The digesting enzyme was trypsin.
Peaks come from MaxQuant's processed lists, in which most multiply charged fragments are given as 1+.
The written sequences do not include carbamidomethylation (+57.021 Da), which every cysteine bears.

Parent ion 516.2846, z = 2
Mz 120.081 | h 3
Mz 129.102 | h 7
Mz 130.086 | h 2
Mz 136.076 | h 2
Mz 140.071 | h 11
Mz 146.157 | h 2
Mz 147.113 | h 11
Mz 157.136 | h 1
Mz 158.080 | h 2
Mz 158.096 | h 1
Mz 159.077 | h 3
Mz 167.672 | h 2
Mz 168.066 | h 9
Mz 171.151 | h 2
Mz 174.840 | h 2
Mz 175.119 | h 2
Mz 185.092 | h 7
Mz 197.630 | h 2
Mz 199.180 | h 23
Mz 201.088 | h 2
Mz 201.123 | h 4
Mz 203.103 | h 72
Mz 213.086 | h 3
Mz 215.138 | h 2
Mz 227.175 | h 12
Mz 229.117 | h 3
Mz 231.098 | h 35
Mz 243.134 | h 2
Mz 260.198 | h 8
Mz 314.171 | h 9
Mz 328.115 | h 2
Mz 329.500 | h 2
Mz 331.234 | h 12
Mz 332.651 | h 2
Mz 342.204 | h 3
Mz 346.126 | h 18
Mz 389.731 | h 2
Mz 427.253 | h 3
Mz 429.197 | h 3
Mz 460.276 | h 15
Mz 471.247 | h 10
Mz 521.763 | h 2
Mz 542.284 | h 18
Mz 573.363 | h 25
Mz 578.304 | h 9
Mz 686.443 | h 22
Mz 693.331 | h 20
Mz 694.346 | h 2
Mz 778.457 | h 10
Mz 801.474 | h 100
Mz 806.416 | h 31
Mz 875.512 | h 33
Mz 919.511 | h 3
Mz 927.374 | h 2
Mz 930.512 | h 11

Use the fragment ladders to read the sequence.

Precursor m/z 516.2846 at 2+ works out to 1030.555 Da neutral mass.

From a start of water plus a proton (19.018), the y ions read from the C-terminal end:
y1 147.113: +128.095 = K
y2 260.198: +113.085 = L/I
y3 331.234: +71.036 = A
y4 460.276: +129.042 = E
y5 573.363: +113.087 = L/I
y6 686.443: +113.080 = L/I
y7 801.474: +115.031 = D
y8 930.512: +129.038 = E
Delta (MH+ - last y): 101.05 = T

In the b series, reading runs from the N-terminus and begins at a proton (1.007):
b2 231.098: +230.091 = a gap (could be E + T, or M + V, in either order)
b3 346.126: +115.028 = D

The matching sequence is TEDIIEAIK, which has a calculated mass of 1030.555 Da. Note that the steps do not separate L from I.

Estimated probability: 99%
Explained peaks: 129.102 (y1-H2O), 130.086 (y1-NH3), 147.113 (y1), 199.180 (int II-CO), 201.088 (int EA), 201.123 (int DI-CO), 203.103 (a2), 213.086 (b2-H2O), 215.138 (int IE-CO), 227.175 (int II), 229.117 (int DI), 231.098 (b2), 243.134 (int IE), 260.198 (y2), 314.171 (int IEA), 328.115 (b3-H2O), 331.234 (y3), 342.204 (int DII), 346.126 (b3), 427.253 (int IIEA), 460.276 (y4), 471.247 (int EDII), 573.363 (y5), 686.443 (y6), 801.474 (y7), 930.512 (y8)